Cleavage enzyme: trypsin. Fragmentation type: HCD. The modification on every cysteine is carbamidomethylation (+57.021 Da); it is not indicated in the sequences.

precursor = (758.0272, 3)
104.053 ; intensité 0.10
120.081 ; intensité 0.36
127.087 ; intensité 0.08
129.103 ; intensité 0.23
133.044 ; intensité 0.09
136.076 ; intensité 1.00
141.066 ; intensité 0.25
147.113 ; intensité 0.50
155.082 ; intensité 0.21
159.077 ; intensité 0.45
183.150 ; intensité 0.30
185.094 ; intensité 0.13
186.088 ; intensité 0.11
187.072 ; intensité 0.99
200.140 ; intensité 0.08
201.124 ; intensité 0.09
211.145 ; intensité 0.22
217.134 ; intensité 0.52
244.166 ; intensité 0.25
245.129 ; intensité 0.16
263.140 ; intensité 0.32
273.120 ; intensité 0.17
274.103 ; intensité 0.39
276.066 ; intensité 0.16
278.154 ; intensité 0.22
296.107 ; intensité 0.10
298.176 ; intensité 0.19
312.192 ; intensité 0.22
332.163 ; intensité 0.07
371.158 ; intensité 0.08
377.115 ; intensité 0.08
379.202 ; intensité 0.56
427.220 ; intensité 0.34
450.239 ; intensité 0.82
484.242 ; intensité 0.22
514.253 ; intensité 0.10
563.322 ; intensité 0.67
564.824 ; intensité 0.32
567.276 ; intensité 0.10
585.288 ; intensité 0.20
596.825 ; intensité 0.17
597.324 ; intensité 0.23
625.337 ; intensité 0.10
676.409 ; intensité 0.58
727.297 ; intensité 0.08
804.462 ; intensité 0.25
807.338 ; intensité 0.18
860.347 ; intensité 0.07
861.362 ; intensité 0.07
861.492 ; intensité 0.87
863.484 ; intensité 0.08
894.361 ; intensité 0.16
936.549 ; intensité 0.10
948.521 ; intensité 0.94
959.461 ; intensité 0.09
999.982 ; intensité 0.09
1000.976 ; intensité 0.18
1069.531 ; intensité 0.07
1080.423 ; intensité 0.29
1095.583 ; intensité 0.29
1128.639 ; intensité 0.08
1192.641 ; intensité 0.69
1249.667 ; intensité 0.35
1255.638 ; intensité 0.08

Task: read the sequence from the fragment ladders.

Neutral mass 2271.060 Da (precursor m/z 758.0272, 3+).

Series: y; read from: C-terminus; start: water plus a proton (19.018):
y1 147.113: +128.095 = K
y2 278.154: +131.041 = M
y3 379.202: +101.048 = T
y4 450.239: +71.037 = A
y5 563.322: +113.083 = L/I
y6 676.409: +113.087 = L/I
y7 804.462: +128.053 = Q
y8 861.492: +57.030 = G
y9 948.521: +87.029 = S
y10 1095.583: +147.062 = F
y11 1192.641: +97.058 = P
y12 1249.667: +57.026 = G
Delta (MH+ - last y): 1022.40 = a gap, left open

The b-ion series, read from the N-terminus, with a start of 1.007 (one proton):
b(n) 187.072: +186.065 = tentatively W, or A + D, or E + G, order unknown
b(n) 274.103: +87.031 = S
b(n) 371.158: +97.055 = P
b(n) 484.242: +113.084 = L/I
b(n) 585.288: +101.046 = T
b(n) 860.347: +275.059 = tentatively C(+57.02) + D, order unknown
b(n) 1080.423: +220.076 = tentatively G + Y, order unknown

The complement of y 1249.667 lies 163.06 from b 860.347: Y

Partial sequence: [gap 186.065]SPLT[gap 275.059]YGPFSGQLLATMK. Mass does not tell L from I, so L stands for either.

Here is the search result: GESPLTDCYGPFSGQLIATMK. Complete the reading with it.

GE accounts for the 186.065 gap (calc. 186.064).
DC(cam) accounts for the 275.059 gap (calc. 275.058).
Peptide mass: 2271.055 Da (calculated).

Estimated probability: 0.99
Peaks accounted for:
104.05 → immonium M
120.08 → immonium F
127.09 → int GP-CO
129.10 → y1-H2O
133.04 → immonium C(cam)
136.08 → immonium Y
147.11 → y1
155.08 → int GP
159.08 → a2
183.15 → int PL-CO
185.09 → int SP
186.09 → int GQ
187.07 → b2
211.15 → int PL
217.13 → int PF-CO
245.13 → int PF
273.12 → int SGQ
274.10 → b3
276.07 → int DC
278.15 → y2
298.18 → int SPL
312.19 → int PLT
332.16 → int PFS
371.16 → b4
377.12 → int TDC
379.20 → y3
427.22 → int ESPL
450.24 → y4
484.24 → b5
563.32 → y5
567.28 → b6-H2O
585.29 → b6
596.83 → y11^2+
597.32 → y11^2+ M+1
625.34 → y12^2+
676.41 → y6
804.46 → y7
860.35 → b8
861.49 → y8
948.52 → y9
999.98 → y18^2+
1080.42 → b10
1095.58 → y10
1192.64 → y11
1249.67 → y12